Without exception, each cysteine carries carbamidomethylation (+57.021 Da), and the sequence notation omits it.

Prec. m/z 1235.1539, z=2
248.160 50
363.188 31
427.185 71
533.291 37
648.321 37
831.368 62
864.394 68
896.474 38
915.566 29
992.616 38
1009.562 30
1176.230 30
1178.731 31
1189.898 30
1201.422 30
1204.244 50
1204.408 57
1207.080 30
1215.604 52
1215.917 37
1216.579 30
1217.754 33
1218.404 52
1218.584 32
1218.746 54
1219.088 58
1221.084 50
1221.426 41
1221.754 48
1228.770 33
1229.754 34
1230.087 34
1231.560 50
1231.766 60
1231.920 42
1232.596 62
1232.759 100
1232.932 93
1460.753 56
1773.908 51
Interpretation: IVDSPALAEIIQELLSEN[+0.9840]GIN[+0.9840]TK
Assignment confidence: 90%
Other contenders: none close
PTMs: deamidation on N18 and deamidation on N21; Molecular formula: C108H181N25O40; Share of listed intensity explained: 21%; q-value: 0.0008; From protein: Membrane protein (pilM, P74186); Measured neutral mass: 2468.293 Da
Annotation:
248.160 50 y2
363.188 31 y3
427.185 71 ?
533.291 37 y5
648.321 37 y6
831.368 62 ?
864.394 68 y8
896.474 38 b9
915.566 29 ?
992.616 38 ?
1009.562 30 b10
1176.230 30 ?
1178.731 31 ?
1189.898 30 ?
1201.422 30 ?
1204.244 50 ?
1204.408 57 ?
1207.080 30 ?
1215.604 52 ?
1215.917 37 ?
1216.579 30 ?
1217.754 33 ?
1218.404 52 ?
1218.584 32 ?
1218.746 54 ?
1219.088 58 ?
1221.084 50 ?
1221.426 41 ?
1221.754 48 ?
1228.770 33 ?
1229.754 34 ?
1230.087 34 ?
1231.560 50 ?
1231.766 60 ?
1231.920 42 ?
1232.596 62 ?
1232.759 100 ?
1232.932 93 ?
1460.753 56 y13
1773.908 51 y16

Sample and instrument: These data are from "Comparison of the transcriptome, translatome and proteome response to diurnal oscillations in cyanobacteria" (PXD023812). Organism(s): Synechocystis sp. PCC 6803 substr. GT-I. The study asks why oscillating transcription under day-night cycles does not translate into oscillating protein levels in cyanobacteria. Synechocystis sp. PCC 6803 was grown in a turbidostat photobioreactor under an artificial sinusoidal day-night light regime and sampled at five diurnal time points in duplicate. The runs are the shotgun proteomics layer of a transcriptome, translatome and proteome comparison. Sample conditions: strain: PCC 6803 substrain GT-I; material: cells; medium: BG-11; setting: turbidostat photobioreactor, artificial day-night light regime, 7% CO2. The digesting enzyme was trypsin. Mass spectrometer: Q Exactive HF. Fragmentation method: HCD.